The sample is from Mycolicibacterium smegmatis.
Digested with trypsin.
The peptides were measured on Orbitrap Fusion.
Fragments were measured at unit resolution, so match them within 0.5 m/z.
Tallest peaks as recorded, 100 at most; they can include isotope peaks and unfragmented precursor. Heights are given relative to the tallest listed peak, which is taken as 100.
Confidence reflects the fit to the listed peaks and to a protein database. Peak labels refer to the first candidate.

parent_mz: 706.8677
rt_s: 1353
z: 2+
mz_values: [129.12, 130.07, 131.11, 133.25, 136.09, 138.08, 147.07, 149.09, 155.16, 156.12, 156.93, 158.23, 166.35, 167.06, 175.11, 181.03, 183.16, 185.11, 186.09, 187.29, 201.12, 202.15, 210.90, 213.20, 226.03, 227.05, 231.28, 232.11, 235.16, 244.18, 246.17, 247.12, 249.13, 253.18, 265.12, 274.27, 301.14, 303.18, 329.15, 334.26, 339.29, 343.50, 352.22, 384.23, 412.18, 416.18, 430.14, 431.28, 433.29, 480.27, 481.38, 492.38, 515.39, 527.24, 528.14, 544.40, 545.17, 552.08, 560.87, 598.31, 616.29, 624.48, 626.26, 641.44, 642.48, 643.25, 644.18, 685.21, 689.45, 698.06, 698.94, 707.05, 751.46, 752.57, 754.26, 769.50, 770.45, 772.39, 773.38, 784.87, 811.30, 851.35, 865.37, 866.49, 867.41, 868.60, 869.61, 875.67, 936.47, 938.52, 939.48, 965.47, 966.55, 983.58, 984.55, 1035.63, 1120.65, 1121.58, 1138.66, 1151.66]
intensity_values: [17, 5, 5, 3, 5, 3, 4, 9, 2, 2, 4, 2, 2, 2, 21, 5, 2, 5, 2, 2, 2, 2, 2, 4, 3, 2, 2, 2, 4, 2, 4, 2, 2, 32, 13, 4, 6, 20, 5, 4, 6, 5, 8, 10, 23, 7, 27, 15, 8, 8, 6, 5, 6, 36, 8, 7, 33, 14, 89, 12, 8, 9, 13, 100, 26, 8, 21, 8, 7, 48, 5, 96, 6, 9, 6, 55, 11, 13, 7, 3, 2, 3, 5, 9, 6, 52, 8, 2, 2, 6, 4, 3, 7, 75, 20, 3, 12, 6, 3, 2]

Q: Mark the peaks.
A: imm Y (136.09); y(1) (175.11); y(2) (246.17); a(2) (265.12); y(3) (303.18); b(3)-H2O (412.18); b(3) (430.14); y(4) (431.28); b(4)-H2O (527.24); b(4)-H2O M+1 (528.14); y(5) (544.40); b(4) (545.17); y(10)++ (560.87); a(5) (616.29); y(6)-NH3 (624.48); b(5)-H2O (626.26); y(6) (641.44); b(5) (644.18); prec-H2O++ (698.06); y(7)-H2O (751.46); b(6)-H2O (754.26); y(7) (769.50); y(7) M+1 (770.45); b(6) (772.39); b(6) M+1 (773.38); b(7)-H2O (851.35); y(8) (868.60); y(8) M+1 (869.61); y(9)-NH3 (966.55); y(9) (983.58); y(9) M+1 (984.55); y(10) (1120.65); y(10) M+1 (1121.58)

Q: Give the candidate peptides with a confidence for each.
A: EYHDVQPLKGAR, near certain

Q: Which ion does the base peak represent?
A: Ion y(6) is the peak at m/z 641.44: the last 6 residues (PLKGAR), charge 1+.